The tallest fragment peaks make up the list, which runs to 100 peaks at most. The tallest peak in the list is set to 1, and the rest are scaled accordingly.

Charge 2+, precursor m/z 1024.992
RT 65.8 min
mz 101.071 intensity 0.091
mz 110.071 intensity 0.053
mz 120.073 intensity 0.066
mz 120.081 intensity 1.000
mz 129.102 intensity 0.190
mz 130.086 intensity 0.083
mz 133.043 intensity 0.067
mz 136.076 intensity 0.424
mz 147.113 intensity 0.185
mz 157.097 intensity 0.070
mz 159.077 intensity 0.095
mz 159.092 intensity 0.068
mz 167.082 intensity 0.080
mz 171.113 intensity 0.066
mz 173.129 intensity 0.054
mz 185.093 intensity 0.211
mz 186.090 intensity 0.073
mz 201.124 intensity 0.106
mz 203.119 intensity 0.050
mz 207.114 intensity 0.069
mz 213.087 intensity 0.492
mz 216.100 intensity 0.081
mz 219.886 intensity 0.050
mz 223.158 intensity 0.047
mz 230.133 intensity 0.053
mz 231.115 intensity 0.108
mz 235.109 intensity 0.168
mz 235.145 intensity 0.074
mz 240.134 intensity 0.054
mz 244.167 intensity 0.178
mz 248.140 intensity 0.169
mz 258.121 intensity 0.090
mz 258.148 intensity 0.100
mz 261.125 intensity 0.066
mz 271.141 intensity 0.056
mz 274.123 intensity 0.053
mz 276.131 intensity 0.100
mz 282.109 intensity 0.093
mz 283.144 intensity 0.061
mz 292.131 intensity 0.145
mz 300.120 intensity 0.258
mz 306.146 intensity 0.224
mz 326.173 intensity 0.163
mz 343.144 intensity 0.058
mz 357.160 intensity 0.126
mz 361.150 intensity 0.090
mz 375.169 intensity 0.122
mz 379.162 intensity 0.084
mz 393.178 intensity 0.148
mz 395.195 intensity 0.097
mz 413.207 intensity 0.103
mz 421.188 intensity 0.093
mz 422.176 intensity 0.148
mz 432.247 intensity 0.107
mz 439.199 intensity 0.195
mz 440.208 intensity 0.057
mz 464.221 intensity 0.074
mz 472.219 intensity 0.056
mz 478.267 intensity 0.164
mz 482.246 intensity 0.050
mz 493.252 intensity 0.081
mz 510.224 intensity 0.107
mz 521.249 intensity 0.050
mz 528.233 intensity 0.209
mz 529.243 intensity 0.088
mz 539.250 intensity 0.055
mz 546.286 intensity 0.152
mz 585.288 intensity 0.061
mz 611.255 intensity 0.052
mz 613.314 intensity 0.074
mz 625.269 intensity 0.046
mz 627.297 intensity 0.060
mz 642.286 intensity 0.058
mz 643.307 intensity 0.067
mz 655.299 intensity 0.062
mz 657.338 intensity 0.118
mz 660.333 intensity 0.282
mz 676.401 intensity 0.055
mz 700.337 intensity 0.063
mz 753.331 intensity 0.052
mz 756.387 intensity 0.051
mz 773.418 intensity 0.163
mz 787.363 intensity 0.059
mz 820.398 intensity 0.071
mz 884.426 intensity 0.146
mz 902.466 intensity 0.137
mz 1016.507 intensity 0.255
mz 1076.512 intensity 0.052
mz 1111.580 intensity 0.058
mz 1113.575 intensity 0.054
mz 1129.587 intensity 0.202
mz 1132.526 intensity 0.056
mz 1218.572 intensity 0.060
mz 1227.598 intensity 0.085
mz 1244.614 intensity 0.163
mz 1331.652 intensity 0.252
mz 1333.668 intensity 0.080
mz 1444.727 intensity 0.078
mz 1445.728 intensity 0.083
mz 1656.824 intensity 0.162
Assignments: 147.113 (y(1)+) | 432.247 (y(4)+) | 546.286 (y(5)+) | 660.333 (y(6)+) | 773.418 (y(7)+) | 902.466 (y(8)+) | 1016.507 (y(9)+) | 1129.587 (y(10)+) | 1244.614 (y(11)+) | 1331.652 (y(12)+) | 1444.727 (y(13)+) | 1656.824 (y(15)+) | 159.077 (b(2)+) | 306.146 (b(3)+) | 393.178 (b(4)+) | 129.102 (y(1)-H2O+) | 130.086 (y(1)-NH3+) | 258.148 (y(2)-H2O+) | 643.307 (y(6)-NH3+) | 756.387 (y(7)-NH3+) | 1111.580 (y(10)-H2O+) | 1227.598 (y(11)-NH3+) | 820.398 (y(15)-NH3++) | 375.169 (b(4)-H2O+) | 472.219 (b(5)-H2O+) | 700.337 (b(7)-H2O+) | 787.363 (b(8)-H2O+) | 271.141 (NGV internal) | 282.109 (SPD-H2O internal) | 292.131 (GFS internal) | 300.120 (SPD internal) | 326.173 (PDL internal) | 413.207 (SPDL internal) | 528.233 (PDLSD internal) | 120.081 (Imm-F) | 1445.728 (y(13)+ 13C)
Match: TGFSPDLSDLNELNNGVEK
Conf.: confident
Next best: none
Mods: none
Formula: C87H137N23O34
Calculated mass: 2047.9698 Da
Share of listed intensity explained: 48%
Backbone bonds with an ion: 14 of 18
Source protein: Complement C3 (C3, A0A6J2C6Z1)
Residues: 1408-1426
Organism: Zalophus californianus
Observed mass: 2047.969 Da
Termini: one end was not made by the enzyme

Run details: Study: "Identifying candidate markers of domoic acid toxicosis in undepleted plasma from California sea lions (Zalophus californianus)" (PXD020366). The origin of the sample is Zalophus californianus. Sample details: material: plasma, undepleted. Digested with trypsin. The peptides were measured on Orbitrap Fusion Lumos.